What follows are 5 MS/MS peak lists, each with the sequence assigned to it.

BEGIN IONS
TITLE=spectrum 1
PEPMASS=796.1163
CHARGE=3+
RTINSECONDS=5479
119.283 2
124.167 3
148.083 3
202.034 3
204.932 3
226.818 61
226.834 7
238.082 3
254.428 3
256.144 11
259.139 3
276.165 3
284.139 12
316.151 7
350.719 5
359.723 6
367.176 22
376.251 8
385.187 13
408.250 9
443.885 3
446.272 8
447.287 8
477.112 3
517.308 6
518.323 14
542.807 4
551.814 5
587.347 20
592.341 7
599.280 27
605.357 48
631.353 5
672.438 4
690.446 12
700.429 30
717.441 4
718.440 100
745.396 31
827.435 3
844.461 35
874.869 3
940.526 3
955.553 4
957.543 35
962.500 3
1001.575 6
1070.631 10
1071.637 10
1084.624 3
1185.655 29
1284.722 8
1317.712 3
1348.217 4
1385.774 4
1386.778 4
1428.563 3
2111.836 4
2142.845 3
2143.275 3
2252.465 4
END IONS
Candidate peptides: {"[TMTpro]-AAASLPWTVDILVNNAGITR": "99%"}
Fragment ions: int PW-CO = 256.14, y2-NH3 = 259.14, y2 = 276.17, int PW = 284.14, int TVD = 316.15, int PWT-H2O = 367.18, b1 = 376.25, int PWT = 385.19, y4 = 446.27, b2 = 447.29, y5 = 517.31, b3 = 518.32, b4-H2O = 587.35, int PWTVD = 599.28, b4 = 605.36, y6 = 631.35, a5 = 690.45, b5-H2O = 700.43, b5 = 718.44, y7 = 745.40, y8-NH3 = 827.44, y8 = 844.46, y9-NH3 = 940.53, y9 = 957.54, b7 = 1001.58, y10 = 1070.63, y10 13C = 1071.64, y11 = 1185.66, y12 = 1284.72, y13 = 1385.77, y13 13C = 1386.78

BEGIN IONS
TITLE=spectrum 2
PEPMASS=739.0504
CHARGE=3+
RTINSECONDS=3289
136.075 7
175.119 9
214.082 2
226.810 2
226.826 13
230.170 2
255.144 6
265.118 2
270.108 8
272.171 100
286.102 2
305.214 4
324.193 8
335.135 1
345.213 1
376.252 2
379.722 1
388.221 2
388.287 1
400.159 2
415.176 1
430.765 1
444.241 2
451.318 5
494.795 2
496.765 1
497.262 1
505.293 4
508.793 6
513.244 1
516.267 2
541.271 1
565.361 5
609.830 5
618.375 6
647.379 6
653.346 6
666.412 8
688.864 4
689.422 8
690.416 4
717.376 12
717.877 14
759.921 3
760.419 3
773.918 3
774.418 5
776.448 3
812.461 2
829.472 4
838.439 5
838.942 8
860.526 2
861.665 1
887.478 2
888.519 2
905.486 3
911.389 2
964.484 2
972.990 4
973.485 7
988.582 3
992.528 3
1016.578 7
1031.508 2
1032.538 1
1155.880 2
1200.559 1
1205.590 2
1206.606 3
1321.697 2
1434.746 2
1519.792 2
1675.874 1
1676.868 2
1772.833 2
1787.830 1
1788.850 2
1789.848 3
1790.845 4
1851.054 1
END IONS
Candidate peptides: {"[TMTpro]-AELASESGSSYYTNK[TMTpro]": "99%"}
Fragment ions: Imm-Y = 136.08, cleaved tag = 305.21, b1 = 376.25, y1 = 451.32, y5^2 = 496.77, b2 = 505.29, y2 = 565.36, b3 = 618.38, y3 = 666.41, b4 = 689.42, b5 = 776.45, y4-NH3 = 812.46, y4 = 829.47, b6-H2O = 887.48, b6 = 905.49, b7 = 992.53, b10-H2O = 1205.59, y8-NH3 = 1206.61

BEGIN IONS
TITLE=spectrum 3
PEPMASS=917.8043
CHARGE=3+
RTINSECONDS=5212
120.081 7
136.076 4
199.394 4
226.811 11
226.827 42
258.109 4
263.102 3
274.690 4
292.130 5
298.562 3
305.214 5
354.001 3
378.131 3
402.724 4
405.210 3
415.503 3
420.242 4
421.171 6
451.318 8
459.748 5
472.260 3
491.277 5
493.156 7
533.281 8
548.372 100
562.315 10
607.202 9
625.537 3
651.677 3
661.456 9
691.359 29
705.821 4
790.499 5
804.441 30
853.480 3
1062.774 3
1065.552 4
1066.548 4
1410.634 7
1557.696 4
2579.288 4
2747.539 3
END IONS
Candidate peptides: {"[TMTpro]-DAAEINFDDDFLYQEIPK[TMTpro]": "99%"}
Fragment ions: Imm-F = 120.08, Imm-Y = 136.08, int QE = 258.11, int FD = 263.10, y2^2 = 274.69, int YQ = 292.13, cleaved tag = 305.21, int FDD = 378.13, int LYQ = 405.21, b1 = 420.24, int YQE = 421.17, y1 = 451.32, b2 = 491.28, int FDDD = 493.16, y2 = 548.37, b3 = 562.32, y3 = 661.46, b4 = 691.36, y4 = 790.50, b5 = 804.44, b7 = 1065.55, b7 13C = 1066.55, b10 = 1410.63, b11 = 1557.70

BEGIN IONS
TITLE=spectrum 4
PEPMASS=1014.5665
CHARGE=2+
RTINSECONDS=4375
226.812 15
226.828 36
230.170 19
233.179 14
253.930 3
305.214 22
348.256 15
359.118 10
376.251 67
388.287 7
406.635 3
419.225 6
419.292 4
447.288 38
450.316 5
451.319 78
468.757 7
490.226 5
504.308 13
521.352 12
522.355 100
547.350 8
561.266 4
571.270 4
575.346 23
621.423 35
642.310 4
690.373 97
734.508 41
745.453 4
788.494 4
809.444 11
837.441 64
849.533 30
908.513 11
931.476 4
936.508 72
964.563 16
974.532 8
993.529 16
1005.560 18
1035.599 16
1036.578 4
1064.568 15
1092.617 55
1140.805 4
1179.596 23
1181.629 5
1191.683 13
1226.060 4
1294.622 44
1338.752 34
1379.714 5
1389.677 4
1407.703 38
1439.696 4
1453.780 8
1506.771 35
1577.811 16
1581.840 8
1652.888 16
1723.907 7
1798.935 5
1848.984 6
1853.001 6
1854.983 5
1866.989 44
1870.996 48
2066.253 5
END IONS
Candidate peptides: {"[TMTpro]-AAGADFVGADDLVAK[TMTpro]": "99%"}
Fragment ions: cleaved tag = 305.21, a1 = 348.26, int GADD = 359.12, b1 = 376.25, a2 = 419.29, b2 = 447.29, y1 = 451.32, b3 = 504.31, y2 = 522.36, a4 = 547.35, b4 = 575.35, y3 = 621.42, b5 = 690.37, y4 = 734.51, a6 = 809.44, b6 = 837.44, y5 = 849.53, a7 = 908.51, b7 = 936.51, y6 = 964.56, b8 = 993.53, precursor-H2O^2 = 1005.56, y7 = 1035.60, a9 = 1036.58, b9 = 1064.57, y8 = 1092.62, b10 = 1179.60, y9 = 1191.68, b11 = 1294.62, y10 = 1338.75, a12 = 1379.71, b12 = 1407.70, y11 = 1453.78, b13 = 1506.77, b14 = 1577.81, y13 = 1581.84, y14 = 1652.89

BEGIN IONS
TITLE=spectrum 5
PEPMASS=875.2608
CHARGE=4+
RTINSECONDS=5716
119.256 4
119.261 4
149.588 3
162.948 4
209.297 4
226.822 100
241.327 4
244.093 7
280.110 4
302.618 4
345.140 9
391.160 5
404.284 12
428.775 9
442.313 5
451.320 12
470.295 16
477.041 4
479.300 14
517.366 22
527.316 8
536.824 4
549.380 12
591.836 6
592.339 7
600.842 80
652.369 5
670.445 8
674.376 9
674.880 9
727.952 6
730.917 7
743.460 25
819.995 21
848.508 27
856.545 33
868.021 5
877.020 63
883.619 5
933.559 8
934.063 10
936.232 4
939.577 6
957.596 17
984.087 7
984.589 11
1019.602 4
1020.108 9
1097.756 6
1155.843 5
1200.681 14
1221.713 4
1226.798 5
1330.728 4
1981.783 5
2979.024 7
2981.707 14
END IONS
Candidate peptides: {"[TMTpro]-VLPELTNEFLATLGGPSDLETLK[TMTpro]K[TMTpro]": "99%"}
Fragment ions: int NE = 244.09, int TNE = 345.14, int NEF = 391.16, b1 = 404.28, y2^2 = 442.31, y1 = 451.32, b2 = 517.37, y4^2 = 549.38, y6^2 = 670.45, y7^2 = 727.95, b4 = 743.46, y9^2 = 820.00, y10^2 = 848.51, b5 = 856.55, y11-H2O^2 = 868.02, y11^2 = 877.02, y2 = 883.62, y12^2 = 933.56, y12^2 13C = 934.06, b6-H2O = 939.58, b6 = 957.60, y13^2 = 984.09, y13^2 13C = 984.59, y14^2 = 1019.60, y14^2 13C = 1020.11, y4 = 1097.76, b8 = 1200.68, y5 = 1226.80, b9-NH3 = 1330.73, y22 = 2981.71

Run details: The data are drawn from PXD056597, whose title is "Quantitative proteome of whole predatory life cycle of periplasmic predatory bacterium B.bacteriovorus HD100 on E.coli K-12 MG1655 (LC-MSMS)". The biological material was derived from Bdellovibrio bacteriovorus HD100. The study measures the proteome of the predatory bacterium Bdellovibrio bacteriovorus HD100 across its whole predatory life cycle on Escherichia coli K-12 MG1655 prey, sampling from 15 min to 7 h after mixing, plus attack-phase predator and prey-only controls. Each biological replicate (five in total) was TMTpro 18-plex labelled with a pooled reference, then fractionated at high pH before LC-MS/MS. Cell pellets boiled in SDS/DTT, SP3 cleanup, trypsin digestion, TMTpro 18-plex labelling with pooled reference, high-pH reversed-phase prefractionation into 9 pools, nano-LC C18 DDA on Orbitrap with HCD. Protease: trypsin. What were the spectra measured on? Orbitrap Fusion Lumos.